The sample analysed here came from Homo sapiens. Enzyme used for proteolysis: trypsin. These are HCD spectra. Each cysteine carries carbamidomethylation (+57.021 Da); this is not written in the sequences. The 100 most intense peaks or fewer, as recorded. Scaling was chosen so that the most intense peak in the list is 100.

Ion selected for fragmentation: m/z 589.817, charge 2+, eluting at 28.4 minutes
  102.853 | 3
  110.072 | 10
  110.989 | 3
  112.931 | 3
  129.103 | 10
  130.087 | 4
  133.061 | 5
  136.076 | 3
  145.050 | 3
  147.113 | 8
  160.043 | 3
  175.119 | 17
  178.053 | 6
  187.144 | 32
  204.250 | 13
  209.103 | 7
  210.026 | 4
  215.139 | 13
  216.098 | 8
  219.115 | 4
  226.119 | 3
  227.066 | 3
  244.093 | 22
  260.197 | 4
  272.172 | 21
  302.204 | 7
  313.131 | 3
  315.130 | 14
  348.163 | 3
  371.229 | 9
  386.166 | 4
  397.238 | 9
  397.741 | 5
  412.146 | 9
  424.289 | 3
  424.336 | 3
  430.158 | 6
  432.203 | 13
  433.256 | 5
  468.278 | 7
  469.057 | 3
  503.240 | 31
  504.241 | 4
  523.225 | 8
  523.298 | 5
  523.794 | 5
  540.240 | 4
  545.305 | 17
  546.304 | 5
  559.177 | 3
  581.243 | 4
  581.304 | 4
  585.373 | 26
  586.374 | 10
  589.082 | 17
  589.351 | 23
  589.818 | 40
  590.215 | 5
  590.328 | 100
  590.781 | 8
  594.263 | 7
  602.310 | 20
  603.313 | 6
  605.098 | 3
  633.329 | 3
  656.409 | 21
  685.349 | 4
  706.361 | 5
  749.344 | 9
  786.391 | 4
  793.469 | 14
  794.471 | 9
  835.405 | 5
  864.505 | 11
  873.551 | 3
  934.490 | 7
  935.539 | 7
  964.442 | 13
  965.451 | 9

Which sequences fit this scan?
DQAAHAPVTLR - 99%

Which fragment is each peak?
immonium H	110.072
y1	175.119
a2	216.098
b2-NH3	227.066
b2	244.093
b3	315.130
b4	386.166
y7^2	397.238
y7^2 iso1	397.741
y9^2	468.278
b5	523.225
y10-H2O^2	523.298
y10-H2O^2 iso1	523.794
precursor-NH3^2	581.304
y5	585.373
y5 iso1	586.374
precursor^2	589.818
b6	594.263
y6	656.409
y7	793.469
y7 iso1	794.471
y8	864.505
y9	935.539

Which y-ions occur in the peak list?
y1, y5, y6, y7, y8 and y9.